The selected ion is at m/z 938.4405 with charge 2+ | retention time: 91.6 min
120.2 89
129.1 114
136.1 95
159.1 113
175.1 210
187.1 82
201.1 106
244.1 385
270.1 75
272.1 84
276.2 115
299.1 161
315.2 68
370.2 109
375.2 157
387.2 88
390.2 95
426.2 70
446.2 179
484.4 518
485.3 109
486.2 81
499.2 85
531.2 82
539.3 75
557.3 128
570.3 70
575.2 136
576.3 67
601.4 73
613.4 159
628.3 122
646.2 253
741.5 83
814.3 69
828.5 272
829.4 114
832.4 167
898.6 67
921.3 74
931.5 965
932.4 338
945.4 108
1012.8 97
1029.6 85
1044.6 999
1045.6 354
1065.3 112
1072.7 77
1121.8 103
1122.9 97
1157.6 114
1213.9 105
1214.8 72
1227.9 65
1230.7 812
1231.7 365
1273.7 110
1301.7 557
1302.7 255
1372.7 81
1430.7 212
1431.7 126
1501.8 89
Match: DAGMAEAWLCSQEPLVR (confidence 99%)
Elemental formula: C80H126N22O26S2 | Theoretical neutral mass: 1874.8655 Da | Error: +0.5 ppm | Matched intensity: 75% | Cleavages seen: 14 of 16 | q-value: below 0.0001 | Precursor neutral mass: 1874.866 Da | Order taken from the database: D1-A2, L15-V16
Identified fragments:
- 175.1: y1
- 187.1: b2
- 244.1: b3
- 370.2: y3-NH3
- 375.2: b4
- 387.2: y3
- 446.2: b5
- 484.4: y4
- 485.3: y4 13C
- 557.3: b6-H2O
- 575.2: b6
- 576.3: b6 13C
- 613.4: y5
- 628.3: b7-H2O
- 646.2: b7
- 741.5: y6
- 814.3: b8-H2O
- 828.5: y7
- 829.4: y7 13C
- 832.4: b8
- 931.5: y8
- 932.4: y8 13C
- 945.4: b9
- 1044.6: y9
- 1045.6: y9 13C
- 1230.7: y10
- 1231.7: y10 13C
- 1301.7: y11
- 1302.7: y11 13C
- 1430.7: y12
- 1431.7: y12 13C
- 1501.8: y13

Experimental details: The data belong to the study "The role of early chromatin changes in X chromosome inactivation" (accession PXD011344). The sample was sourced from Mus musculus. Sample conditions: strain: TX1072 female embryonic stem cell line or derived clone; material: embryonic stem cell nuclear extract; extract: anti-FLAG immunoprecipitation, on-bead digest. Enzyme: trypsin. The instrument in this experiment was Orbitrap Fusion; ions were fragmented by HCD. Fragment tolerance: 0.5 m/z.